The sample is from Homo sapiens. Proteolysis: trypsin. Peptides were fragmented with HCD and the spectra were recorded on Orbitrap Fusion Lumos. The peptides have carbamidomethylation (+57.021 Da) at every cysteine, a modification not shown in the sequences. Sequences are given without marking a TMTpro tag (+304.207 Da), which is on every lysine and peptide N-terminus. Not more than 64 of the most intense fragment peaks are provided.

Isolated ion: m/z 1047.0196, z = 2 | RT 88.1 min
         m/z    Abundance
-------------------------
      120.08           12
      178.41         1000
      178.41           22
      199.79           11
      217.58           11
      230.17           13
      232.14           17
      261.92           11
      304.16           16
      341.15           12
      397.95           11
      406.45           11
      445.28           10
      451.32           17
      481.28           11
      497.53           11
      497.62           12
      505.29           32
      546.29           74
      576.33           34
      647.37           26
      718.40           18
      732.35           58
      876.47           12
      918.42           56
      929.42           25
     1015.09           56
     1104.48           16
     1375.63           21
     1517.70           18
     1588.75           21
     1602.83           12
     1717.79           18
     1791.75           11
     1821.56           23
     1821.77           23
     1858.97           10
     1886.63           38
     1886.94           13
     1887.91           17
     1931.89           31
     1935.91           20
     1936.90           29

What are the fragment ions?
304.16: y2 | 546.29: y4 | 732.35: y6 | 918.42: y8 | 1104.48: y10 | 1375.63: y13 | 1517.70: y15 | 1588.75: y16 | 1717.79: y17 | 505.29: b2 | 576.33: b3 | 647.37: b4 | 718.40: b5 | 876.47: b7

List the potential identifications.
AEAAASALADADADLEER
Certainty: 99%

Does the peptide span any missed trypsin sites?
The peptide contains none.

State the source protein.
Charged multivesicular body protein 2a (CHMP2A, O43633), residues 198 to 215.